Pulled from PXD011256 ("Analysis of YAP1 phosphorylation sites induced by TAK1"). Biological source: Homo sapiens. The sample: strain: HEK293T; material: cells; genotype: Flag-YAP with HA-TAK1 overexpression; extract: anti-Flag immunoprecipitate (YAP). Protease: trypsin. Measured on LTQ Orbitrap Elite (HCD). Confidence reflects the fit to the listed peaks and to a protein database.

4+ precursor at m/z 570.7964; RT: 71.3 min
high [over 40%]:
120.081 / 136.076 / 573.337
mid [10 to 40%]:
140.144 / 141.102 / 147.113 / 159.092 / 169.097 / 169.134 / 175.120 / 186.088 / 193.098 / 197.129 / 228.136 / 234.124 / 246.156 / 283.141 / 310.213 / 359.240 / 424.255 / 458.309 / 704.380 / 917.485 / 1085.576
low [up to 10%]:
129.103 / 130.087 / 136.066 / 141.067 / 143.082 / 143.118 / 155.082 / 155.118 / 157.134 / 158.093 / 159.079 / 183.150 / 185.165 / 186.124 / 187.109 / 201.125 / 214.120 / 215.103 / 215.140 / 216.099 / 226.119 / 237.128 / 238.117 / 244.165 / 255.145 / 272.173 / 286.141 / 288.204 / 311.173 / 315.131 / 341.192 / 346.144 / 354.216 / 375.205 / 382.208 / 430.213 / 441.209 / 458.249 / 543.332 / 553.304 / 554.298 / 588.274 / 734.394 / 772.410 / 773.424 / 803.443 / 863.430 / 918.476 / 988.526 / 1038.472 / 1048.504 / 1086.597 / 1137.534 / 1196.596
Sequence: PVLNFYEANFPANVMDVIAR
P(correct): 99%
Mods: none
Chemical formula: C105H158N26O29S
Error: +6.8 ppm
Matched intensity: 74%
Cleavages seen: 16 of 19
Organism: Homo sapiens
Precursor neutral mass: 2279.156 Da
Ions assigned: 120.08 (F immonium) | 136.08 (Y immonium) | 141.10 (internal PA-CO) | 158.09 (y1-NH3) | 169.10 (internal PA) | 169.13 (a2) | 175.12 (y1) | 186.09 (internal AN) | 186.12 (internal NV-CO) | 187.11 (internal DV-CO) | 197.13 (b2) | 214.12 (internal NV) | 215.10 (internal DV) | 228.14 (internal LN) | 246.16 (y2) | 283.14 (internal PAN) | 310.21 (b3) | 315.13 (internal EAN) | 346.14 (internal VMD) | 359.24 (y3) | 375.21 (internal LNF) | 382.21 (internal PANV) | 424.26 (b4) | 458.31 (y4) | 554.30 (b5-NH3) | 573.34 (y5) | 704.38 (y6) | 734.39 (b6) | 803.44 (y7) | 863.43 (b7) | 917.49 (y8) | 988.53 (y9) | 1048.50 (b9) | 1085.58 (y10)